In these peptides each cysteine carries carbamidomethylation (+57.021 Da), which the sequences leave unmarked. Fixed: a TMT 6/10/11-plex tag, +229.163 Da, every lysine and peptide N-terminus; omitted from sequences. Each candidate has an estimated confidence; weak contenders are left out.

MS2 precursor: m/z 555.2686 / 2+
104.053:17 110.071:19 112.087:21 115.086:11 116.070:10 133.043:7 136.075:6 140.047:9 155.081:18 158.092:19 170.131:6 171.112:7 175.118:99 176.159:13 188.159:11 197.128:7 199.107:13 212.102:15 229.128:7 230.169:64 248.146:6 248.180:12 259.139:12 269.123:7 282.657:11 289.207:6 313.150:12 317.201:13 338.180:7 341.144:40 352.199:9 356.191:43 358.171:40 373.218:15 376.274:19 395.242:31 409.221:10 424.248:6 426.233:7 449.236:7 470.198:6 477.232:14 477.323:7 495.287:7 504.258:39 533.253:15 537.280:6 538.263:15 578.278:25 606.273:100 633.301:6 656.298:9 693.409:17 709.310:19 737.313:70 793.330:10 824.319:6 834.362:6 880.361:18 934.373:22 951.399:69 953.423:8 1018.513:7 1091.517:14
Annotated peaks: y1 = 175.118 | y3 = 373.218 | y4 = 504.258 | y5 = 633.301 | y6 = 793.330 | b1 = 317.201 | b2 = 477.232 | b3 = 606.273 | b4 = 737.313 | b5 = 834.362 | y1-NH3 = 158.092 | y2-NH3 = 259.139 | y3-NH3 = 356.191 | a1 = 289.207 | a2 = 449.236 | a3 = 578.278 | int. PT-CO = 171.112 | int. PT = 199.107 | imm(M) = 104.053 | imm(R-NH3) = 112.087 | imm(C(cam)) = 133.043 | tag ion = 230.169
Ranking:
- SCQ[+0.9840]MPTR	high
Formula: C41[13C]4H77N12[15N]O15S2
Calculated monoisotopic mass: 1108.5208 Da
Intensity explained: 51%
Cleavages seen: 6 of 6
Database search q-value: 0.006
Source protein: ZU5 domain-containing protein (NEMVEDRAFT_v1g92223, A7RSW5)
Organism: Nematostella vectensis
Precursor neutral mass: 1108.523 Da
Order taken from the database: none

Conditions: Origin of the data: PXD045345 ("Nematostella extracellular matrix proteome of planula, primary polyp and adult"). The sample was sourced from Nematostella vectensis. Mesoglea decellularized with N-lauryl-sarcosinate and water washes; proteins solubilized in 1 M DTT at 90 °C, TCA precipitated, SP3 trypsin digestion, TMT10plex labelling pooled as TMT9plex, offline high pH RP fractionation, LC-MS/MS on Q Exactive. Recorded for this sample: material: decellularized mesoglea (extracellular matrix). Protease for the digest: trypsin. Acquired on Q Exactive.